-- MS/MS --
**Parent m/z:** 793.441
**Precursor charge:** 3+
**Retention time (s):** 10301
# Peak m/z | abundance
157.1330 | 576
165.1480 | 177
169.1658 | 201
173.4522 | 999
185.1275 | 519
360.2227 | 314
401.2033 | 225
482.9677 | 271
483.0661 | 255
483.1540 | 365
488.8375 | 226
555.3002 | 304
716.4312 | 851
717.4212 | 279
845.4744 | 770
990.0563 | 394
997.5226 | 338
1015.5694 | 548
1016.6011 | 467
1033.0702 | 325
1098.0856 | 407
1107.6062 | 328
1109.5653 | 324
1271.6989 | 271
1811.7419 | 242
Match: ALESPLFHIVANAGLEGSVIVNK, 90%
Theoretical neutral mass: 2377.3005 Da
Explained intensity: 47%
Bond coverage: 8 of 22
Neutral mass: 2377.301 Da
Order taken from the database: A1-L2, P5-V10, A11-A13, G14-L15, G17-I20, V21-K23
Annotated peaks: 716.4312: y7 | 845.4744: y8 | 157.1330: a2 | 1015.5694: y10 | 185.1275: b2 | 1107.6062: b10 | 1033.0702: y20^2 | 360.2227: y3 | 1271.6989: y13 | 401.2033: b4

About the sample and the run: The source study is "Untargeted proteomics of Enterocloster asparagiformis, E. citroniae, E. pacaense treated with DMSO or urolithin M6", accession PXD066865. Sample details: material: cell lysate; treatment: vehicle (DMSO); time: 4 h. Enzyme used for proteolysis: trypsin. These spectra were measured on Orbitrap Fusion.